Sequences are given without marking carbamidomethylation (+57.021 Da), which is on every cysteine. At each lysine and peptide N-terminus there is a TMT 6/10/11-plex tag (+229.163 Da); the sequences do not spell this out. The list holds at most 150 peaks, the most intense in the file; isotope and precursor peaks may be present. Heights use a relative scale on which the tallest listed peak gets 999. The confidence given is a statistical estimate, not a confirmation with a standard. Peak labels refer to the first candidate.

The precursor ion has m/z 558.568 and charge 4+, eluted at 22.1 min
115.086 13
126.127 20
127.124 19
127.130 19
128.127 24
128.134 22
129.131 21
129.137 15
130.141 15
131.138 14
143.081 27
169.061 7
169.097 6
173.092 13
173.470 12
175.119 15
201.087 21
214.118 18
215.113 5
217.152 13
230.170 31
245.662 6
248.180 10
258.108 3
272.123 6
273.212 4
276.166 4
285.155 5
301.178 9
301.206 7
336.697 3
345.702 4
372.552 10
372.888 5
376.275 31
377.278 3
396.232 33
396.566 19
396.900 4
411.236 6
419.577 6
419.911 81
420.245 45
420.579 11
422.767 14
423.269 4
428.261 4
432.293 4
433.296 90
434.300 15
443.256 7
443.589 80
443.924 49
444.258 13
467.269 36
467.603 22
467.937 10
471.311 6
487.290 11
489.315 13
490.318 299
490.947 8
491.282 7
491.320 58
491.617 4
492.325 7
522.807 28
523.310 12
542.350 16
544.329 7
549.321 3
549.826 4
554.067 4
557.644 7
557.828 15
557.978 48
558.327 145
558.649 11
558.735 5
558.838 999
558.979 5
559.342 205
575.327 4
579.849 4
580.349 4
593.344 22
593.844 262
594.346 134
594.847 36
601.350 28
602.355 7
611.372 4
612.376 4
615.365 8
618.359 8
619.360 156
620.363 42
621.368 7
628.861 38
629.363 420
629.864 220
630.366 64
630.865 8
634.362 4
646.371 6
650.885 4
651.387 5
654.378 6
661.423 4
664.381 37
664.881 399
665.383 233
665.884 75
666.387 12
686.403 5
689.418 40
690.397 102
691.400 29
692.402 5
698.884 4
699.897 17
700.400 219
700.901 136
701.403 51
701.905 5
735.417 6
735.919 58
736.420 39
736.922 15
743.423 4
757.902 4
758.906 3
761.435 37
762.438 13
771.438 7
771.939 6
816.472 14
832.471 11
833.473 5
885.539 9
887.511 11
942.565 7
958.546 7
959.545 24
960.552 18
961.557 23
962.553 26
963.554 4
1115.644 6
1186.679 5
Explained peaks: y1 at 376.275 | y2 at 433.296 | y2++ at 217.152 | y3 at 490.318 | y3++ at 245.662 | y4 at 619.360 | y5 at 690.397 | y5++ at 345.702 | y6 at 761.435 | y7 at 832.471 | b4++ at 422.767 | b5++ at 487.290 | b6++ at 522.807 | b7 at 1115.644 | b8 at 1186.679 | b8++ at 593.844 | b9++ at 629.363 | b10++ at 664.881 | b11++ at 700.400 | b12++ at 735.919 | b13++ at 771.438 | y4-H2O at 601.350 | y4-H2O++ at 301.178 | y5-H2O++ at 336.697 | y6-H2O at 743.423 | y8-H2O++ at 443.256 | b7-H2O++ at 549.321 | parent-H2O++++ at 554.067 | internal AA-CO at 115.086 | internal AA at 143.081 | internal EA-CO at 173.092 | internal EA at 201.087 | internal AAA at 214.118 | internal AAD at 258.108 | internal EAA at 272.123 | internal AAAA at 285.155 | intact tag at 230.170 | tag reporter at 126.127 | tag reporter at 127.124 | tag reporter at 127.130 | tag reporter at 128.127 | tag reporter at 128.134 | tag reporter at 129.131 | tag reporter at 129.137 | tag reporter at 130.141 | tag reporter at 131.138 | y1 isotope at 377.278 | b4++ isotope at 423.269 | y2 isotope at 434.300 | y3 isotope at 491.320 | y3 2nd isotope at 492.325 | b6++ isotope at 523.310 | b7-H2O++ isotope at 549.826 | b8++ isotope at 594.346 | b8++ 2nd isotope at 594.847 | y4-H2O isotope at 602.355 | y4 isotope at 620.363 | y4 2nd isotope at 621.368 | b9++ isotope at 629.864 | b9++ 2nd isotope at 630.366 | b9++ 3rd isotope at 630.865 | b10++ isotope at 665.383 | b10++ 2nd isotope at 665.884 | b10++ 3rd isotope at 666.387 | y5 isotope at 691.400 | y5 2nd isotope at 692.402 | b11++ isotope at 700.901 | b11++ 2nd isotope at 701.403 | b11++ 3rd isotope at 701.905 | b12++ isotope at 736.420 | b12++ 2nd isotope at 736.922 | y6 isotope at 762.438 | b13++ isotope at 771.939 | y7 isotope at 833.473
Plausible peptides:
1) KAADEAAAAAAAAAEGGK | 99%
Chemical formula: C87[13C]12H166N23[15N]3O31 | Calculated monoisotopic mass: 2230.2526 Da | Bond coverage: 14 of 17 | Organism: Chaetomium thermophilum

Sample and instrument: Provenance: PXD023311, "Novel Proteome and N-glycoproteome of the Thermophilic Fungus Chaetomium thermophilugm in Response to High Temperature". Sample species: Thermochaetoides thermophila. The sample: strain: CGMCC 3.17990; material: mycelium; medium: CCM medium; time: 3 days growth; temperature: 30, 50 and 55 °C mixed in one TMT set; fraction: 16. Digestion protease: trypsin. Acquisition details: instrument Q Exactive Plus, fragmentation HCD.